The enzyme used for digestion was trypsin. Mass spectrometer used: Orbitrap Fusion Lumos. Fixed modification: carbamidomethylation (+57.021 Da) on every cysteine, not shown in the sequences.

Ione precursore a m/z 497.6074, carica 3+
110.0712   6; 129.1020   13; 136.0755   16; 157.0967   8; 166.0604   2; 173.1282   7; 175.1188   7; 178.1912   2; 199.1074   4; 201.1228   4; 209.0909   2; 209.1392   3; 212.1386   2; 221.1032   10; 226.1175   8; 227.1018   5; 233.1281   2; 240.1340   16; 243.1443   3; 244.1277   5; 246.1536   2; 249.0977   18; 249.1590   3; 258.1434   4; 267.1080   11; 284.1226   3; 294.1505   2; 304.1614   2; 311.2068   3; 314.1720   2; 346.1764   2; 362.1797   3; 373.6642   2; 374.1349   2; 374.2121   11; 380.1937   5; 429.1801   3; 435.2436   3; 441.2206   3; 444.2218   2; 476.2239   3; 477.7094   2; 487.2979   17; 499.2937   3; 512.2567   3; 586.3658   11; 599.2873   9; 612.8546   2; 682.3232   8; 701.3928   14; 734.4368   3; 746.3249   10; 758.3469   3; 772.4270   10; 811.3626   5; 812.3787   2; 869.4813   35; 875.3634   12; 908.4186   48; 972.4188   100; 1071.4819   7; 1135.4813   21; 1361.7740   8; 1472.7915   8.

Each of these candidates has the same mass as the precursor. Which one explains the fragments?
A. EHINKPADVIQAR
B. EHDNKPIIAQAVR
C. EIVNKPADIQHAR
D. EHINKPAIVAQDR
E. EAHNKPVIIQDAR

A fits best.

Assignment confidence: confident, 99%
Explained peaks:
m/z 175.1188: y1
m/z 246.1536: y2
m/z 374.2121: y3
m/z 487.2979: y4
m/z 586.3658: y5
m/z 701.3928: y6
m/z 772.4270: y7
m/z 869.4813: y8
m/z 435.2436: y8(2+)
m/z 499.2937: y9(2+)
m/z 612.8546: y11(2+)
m/z 1361.7740: y12
m/z 267.1080: b2
m/z 380.1937: b3
m/z 249.0977: b2-H2O
m/z 362.1797: b3-H2O
m/z 476.2239: b4-H2O
m/z 444.2218: b8-H2O(2+)
m/z 284.1226: internal-PAD
m/z 110.0712: Imm-H